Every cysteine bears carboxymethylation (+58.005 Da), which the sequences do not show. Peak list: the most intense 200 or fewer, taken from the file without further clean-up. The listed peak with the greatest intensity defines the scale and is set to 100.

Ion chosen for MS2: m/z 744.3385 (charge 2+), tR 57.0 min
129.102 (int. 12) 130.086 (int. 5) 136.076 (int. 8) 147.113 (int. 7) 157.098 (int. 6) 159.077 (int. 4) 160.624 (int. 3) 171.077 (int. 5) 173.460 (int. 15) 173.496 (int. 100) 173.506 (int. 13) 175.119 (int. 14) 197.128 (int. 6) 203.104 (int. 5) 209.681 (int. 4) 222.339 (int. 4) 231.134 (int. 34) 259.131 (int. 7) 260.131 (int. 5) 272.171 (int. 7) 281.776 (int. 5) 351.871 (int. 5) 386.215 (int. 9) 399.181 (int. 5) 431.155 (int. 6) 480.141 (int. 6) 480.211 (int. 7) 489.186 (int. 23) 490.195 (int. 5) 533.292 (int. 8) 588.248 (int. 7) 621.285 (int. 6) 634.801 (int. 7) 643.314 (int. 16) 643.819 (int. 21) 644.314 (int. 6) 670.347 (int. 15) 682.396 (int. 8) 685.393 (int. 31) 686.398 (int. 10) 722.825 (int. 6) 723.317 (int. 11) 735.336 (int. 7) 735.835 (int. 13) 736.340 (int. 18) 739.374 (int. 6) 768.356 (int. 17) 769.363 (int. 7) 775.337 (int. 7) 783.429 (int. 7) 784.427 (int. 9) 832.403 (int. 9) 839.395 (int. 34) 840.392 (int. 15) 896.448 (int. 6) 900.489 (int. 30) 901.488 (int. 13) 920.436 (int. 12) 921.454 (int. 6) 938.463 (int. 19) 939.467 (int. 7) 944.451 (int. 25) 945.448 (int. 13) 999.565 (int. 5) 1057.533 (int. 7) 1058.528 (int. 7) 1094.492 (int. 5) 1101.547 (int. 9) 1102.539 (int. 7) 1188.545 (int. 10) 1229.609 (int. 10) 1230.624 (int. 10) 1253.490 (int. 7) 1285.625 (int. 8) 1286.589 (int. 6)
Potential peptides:
#1 DSNNLCLHFNPR 99%
Modifications: only the fixed ones; Calculated monoisotopic mass: 1486.6623 Da; Precursor mass error: +0.1 ppm; Share of listed intensity explained: 24%; Bond coverage: 9 of 11; Neutral mass: 1486.662 Da; Stretches of unproven order: D1-S2
Peak assignments: y1 (175.119) | y2 (272.171) | y3 (386.215) | b4 (431.155) | y4 (533.292) | y10-17^2+ (634.801) | y10^2+ (643.314) | y10^2+ iso1 (643.819) | y5 (670.347) | p-18^2+ (735.336) | p-17^2+ (735.835) | p-17^2+ iso1 (736.340) | y6 (783.429) | y7 (944.451) | y7 iso1 (945.448) | y8 (1057.533) | y8 iso1 (1058.528) | y10 (1285.625)

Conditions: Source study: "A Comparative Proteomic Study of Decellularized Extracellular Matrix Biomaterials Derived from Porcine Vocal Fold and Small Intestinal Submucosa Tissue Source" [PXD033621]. Sample origin: Sus scrofa. Conditions of this sample: material: vocal fold; treatment: native (not decellularized). Digestion was done with trypsin. The peptides were measured on Orbitrap Fusion.